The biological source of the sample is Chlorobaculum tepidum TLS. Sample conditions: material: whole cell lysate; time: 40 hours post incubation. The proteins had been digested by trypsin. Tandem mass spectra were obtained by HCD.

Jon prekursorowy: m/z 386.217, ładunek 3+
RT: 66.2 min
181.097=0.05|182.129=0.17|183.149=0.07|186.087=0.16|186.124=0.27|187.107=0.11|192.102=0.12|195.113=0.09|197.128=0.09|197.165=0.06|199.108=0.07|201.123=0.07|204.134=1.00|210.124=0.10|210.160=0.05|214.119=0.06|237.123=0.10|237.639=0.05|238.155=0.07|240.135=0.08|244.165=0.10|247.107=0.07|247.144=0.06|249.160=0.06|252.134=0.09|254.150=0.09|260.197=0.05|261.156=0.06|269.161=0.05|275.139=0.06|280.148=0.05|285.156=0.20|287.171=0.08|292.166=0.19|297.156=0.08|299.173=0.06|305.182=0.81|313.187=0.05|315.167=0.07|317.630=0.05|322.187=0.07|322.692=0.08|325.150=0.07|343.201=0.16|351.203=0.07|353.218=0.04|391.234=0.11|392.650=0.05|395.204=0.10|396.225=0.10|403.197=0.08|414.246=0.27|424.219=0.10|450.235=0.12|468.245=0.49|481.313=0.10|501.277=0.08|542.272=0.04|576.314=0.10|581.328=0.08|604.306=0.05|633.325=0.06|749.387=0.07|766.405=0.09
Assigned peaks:
* 204.13 = y2+
* 305.18 = y3+
* 468.25 = y4+
* 581.33 = y5+
* 766.41 = y7+
* 292.17 = b2+
* 391.23 = b3+
* 576.31 = b5+
* 186.12 = y2-H2O+
* 187.11 = y2-NH3+
* 287.17 = y3-H2O+
* 450.24 = y4-H2O+
* 749.39 = y7-NH3+
* 275.14 = b2-NH3+
* 280.15 = b5-NH3++
* 186.09 = int GQ
* 285.16 = int VGQ
* 299.17 = int GQI
Top candidate: YKVGQIYTGK - 0.99
Protein match: Ribonuclease R (rnr, Q8KF23)
Taxon: Chlorobaculum tepidum
Observed mass: 1155.629 Da